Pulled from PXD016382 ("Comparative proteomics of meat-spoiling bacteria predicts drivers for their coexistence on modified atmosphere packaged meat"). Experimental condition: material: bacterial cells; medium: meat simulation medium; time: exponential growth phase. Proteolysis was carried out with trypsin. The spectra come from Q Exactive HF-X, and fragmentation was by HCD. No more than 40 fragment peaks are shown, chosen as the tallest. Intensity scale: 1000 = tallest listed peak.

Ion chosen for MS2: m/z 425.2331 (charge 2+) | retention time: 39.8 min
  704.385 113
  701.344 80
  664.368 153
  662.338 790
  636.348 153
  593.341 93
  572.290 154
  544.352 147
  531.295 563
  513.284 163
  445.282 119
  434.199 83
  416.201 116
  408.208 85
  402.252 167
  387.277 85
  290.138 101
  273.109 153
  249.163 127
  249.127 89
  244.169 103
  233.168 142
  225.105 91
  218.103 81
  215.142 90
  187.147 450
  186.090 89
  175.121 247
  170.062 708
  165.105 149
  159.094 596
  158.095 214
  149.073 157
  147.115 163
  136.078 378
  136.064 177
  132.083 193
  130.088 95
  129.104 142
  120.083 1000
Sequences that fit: none found
Observed mass: 848.452 Da